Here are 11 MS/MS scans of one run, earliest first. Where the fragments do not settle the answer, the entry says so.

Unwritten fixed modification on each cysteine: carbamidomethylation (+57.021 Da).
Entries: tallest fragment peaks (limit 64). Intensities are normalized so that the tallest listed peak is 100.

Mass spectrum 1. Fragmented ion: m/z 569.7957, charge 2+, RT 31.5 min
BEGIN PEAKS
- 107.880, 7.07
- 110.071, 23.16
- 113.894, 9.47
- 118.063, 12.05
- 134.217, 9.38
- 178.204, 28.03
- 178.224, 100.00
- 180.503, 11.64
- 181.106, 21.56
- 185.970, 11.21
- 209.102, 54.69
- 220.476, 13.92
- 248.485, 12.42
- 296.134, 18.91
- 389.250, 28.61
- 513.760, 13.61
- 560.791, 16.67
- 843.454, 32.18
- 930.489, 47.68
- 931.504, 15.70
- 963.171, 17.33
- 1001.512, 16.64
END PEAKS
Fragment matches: 110.07: Imm-H, 181.11: a2+, 209.10: b2+, 296.13: b3+, 389.25: y2+, 560.79: precursor-H2O++, 843.45: y6+, 930.49: y7+
Call: HASPEDIK(+114.04)K
Estimated probability: 0.50
Lower-ranked matches: HASPEDIKK(+114.04) - 0.45

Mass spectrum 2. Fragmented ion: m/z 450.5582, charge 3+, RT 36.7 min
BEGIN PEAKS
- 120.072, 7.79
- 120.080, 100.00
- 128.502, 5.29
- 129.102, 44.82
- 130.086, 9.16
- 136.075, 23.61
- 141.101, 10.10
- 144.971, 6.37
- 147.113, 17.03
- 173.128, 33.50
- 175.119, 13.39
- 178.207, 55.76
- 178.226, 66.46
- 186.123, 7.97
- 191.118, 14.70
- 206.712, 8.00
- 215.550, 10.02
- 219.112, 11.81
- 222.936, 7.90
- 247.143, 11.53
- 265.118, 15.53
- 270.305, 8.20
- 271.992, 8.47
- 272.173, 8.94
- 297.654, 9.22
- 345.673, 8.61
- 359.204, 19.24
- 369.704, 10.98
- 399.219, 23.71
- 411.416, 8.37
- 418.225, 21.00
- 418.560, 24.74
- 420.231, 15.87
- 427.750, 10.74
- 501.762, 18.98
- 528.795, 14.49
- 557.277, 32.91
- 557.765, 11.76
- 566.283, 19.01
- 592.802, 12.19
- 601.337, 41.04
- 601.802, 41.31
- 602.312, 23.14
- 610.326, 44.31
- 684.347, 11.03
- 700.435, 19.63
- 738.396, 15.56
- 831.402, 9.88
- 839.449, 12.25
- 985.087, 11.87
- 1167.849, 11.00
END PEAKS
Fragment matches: 120.08: Imm-F, 136.08: Imm-Y, 175.12: y1+, 191.12: a2+, 219.11: b2+, 265.12: int(YT), 272.17: y2+, 359.20: y3+, 369.70: y5++, 420.23: y6++, 501.76: y7++, 557.28: y8-H2O++, 557.77: y8-NH3++, 566.28: y8++, 592.80: y9-H2O++, 601.34: y4+, 601.80: y9++, 738.40: y5+, 839.45: y6+
Call: FAEYTHK(+114.04)SPR
Estimated probability: 0.99

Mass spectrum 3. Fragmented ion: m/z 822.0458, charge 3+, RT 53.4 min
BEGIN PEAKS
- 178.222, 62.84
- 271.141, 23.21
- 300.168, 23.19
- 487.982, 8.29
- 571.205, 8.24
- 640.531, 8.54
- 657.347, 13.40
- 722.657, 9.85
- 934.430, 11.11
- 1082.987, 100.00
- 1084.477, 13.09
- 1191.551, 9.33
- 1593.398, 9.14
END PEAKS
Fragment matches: 300.17: b2+, 934.43: y8+, 1082.99: y19++, 1191.55: y10+
Call: GK(+114.04)PTGEVEEMTEKPEMTAEEK
Estimated probability: 0.60

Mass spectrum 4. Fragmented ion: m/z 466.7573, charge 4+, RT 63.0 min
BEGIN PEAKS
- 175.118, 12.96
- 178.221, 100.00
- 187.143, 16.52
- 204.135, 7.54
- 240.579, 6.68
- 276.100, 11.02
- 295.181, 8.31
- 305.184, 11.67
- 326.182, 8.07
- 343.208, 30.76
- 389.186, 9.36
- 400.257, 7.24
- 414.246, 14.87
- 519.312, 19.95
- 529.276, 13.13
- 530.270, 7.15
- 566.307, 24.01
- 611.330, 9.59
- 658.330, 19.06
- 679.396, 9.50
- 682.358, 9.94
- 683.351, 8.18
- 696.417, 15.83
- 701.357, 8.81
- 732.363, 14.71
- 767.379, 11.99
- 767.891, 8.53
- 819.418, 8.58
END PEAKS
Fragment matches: 175.12: y1+, 326.18: y3-NH3+, 343.21: y3+, 414.25: y4+, 529.28: y5+, 566.31: b4+, 679.40: b5+, 683.35: y7-H2O+, 701.36: y7+
Call: RYFVLK(+114.04)LETADAPAR
Estimated probability: 0.99

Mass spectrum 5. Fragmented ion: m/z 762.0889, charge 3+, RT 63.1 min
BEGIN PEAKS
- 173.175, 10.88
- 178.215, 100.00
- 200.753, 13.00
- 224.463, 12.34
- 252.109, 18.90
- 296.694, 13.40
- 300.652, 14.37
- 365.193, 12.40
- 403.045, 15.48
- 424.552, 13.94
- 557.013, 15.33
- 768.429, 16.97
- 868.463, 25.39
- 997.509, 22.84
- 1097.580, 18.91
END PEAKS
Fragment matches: 252.11: b2+, 365.19: b3+, 868.46: y7+, 997.51: y8+
Call: NHIQLVK(+114.04)LQVEEVHQLSR
Estimated probability: 0.60

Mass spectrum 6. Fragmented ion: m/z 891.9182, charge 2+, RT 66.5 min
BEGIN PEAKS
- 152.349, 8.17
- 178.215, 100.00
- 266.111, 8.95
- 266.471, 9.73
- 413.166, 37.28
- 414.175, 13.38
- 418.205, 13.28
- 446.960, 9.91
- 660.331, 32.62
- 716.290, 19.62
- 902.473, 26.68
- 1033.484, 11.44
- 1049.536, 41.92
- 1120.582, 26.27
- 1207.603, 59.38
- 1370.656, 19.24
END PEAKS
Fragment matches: 266.11: b3-H2O+, 413.17: b4+, 418.21: y3+, 660.33: y5+, 716.29: b7-H2O+, 902.47: y6+, 1049.54: y7+, 1120.58: y8+, 1207.60: y9+, 1370.66: y10+
Call: (-17.03)-QTAEYSAFK(+114.04)LENER
Estimated probability: 0.99

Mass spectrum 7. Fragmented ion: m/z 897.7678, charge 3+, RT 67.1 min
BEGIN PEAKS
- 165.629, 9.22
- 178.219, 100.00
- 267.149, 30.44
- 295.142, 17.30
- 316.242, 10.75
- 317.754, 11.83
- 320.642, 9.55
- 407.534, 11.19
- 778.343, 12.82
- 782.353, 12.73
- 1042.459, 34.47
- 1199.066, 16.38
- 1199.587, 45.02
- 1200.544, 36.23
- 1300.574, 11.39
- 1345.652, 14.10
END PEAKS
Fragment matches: 267.15: a2+, 295.14: b2+, 782.35: y6+, 1042.46: y8+, 1199.07: y21++, 1200.54: y10+
Call: FFSSK(+114.04)TTAAHSLVGTPYYMSPER
Estimated probability: 0.60

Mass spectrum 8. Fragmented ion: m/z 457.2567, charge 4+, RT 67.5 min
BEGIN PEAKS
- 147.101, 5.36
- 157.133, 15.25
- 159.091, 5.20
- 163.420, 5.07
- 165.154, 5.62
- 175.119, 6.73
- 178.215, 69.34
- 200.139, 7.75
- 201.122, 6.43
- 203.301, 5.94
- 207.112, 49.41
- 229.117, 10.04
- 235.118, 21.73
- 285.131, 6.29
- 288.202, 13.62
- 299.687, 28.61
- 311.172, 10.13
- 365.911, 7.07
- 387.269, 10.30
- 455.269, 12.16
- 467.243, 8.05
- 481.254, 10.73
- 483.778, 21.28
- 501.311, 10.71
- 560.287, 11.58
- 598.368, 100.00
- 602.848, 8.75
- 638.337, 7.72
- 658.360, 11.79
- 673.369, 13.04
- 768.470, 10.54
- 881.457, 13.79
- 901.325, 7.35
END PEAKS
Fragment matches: 175.12: y1+, 207.11: a2+, 235.12: int(PH), 288.20: y2+, 299.69: y5++, 311.17: int(PNV), 387.27: y3+, 481.25: int(PHVF), 501.31: y4+, 598.37: y5+, 768.47: y7+
Call: AYPHVFTK(+114.04)GIPNVLR
Estimated probability: 0.90

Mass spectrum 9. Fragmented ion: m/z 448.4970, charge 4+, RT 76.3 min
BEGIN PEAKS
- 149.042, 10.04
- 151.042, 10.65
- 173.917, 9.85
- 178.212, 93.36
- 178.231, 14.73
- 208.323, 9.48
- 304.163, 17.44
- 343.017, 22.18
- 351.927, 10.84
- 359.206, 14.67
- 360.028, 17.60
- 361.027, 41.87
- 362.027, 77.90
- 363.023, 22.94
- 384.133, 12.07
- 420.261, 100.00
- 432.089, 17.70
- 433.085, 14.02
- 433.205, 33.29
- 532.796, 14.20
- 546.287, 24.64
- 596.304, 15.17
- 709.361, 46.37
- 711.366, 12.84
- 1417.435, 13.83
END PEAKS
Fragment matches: 304.16: y2+, 433.21: y3+, 532.80: y7++, 546.29: y4+, 596.30: b5-H2O+, 709.36: y5+
Call: EKINELLK(+114.04)YIEER
Estimated probability: 0.85

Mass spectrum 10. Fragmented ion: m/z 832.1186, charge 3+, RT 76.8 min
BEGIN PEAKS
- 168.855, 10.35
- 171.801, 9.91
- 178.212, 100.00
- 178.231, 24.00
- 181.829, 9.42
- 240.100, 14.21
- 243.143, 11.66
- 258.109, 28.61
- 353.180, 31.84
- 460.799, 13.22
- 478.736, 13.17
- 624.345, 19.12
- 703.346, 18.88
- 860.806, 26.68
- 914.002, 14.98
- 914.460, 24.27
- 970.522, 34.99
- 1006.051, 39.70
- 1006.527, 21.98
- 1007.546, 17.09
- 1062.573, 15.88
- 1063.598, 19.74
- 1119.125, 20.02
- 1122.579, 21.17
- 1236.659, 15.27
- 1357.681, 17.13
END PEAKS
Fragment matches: 240.10: b2-H2O+, 258.11: b2+, 353.18: b3-H2O+, 703.35: y5+, 970.52: y15++, 1006.05: y16++, 1007.55: b8-NH3+, 1062.57: y17++, 1119.13: y18++, 1357.68: y11+
Call: EQLLALK(+114.04)NLAQLNDIHQQYK
Estimated probability: 0.90

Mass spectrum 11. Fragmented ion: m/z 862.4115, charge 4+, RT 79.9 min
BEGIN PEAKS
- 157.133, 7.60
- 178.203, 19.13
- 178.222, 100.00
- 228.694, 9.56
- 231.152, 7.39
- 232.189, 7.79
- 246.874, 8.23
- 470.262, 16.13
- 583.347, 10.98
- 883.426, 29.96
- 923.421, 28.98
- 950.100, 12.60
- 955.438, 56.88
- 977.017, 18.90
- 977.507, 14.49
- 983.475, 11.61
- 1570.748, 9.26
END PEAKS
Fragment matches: 157.13: a2+, 470.26: b5+, 583.35: b6+, 883.43: y13++, 955.44: y23+++
Call: AIVDALPPPCESACTVPTDVDKWFHHQK(+114.04)N
Estimated probability: 0.35
Lower-ranked matches: AIVDALPPPCESACTVPTDVDK(+114.04)WFHHQKN - 0.25

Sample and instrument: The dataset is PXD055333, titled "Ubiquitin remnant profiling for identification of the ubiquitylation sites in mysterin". The sample derives from Homo sapiens. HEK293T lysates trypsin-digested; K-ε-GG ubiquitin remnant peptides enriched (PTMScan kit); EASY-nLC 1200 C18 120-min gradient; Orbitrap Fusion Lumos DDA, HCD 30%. The sample: strain: HEK293T; material: cells; extract: K-ε-GG ubiquitin remnant peptide enrichment. Protease used: trypsin. Tandem mass spectra were obtained on Orbitrap Fusion Lumos by means of HCD fragmentation.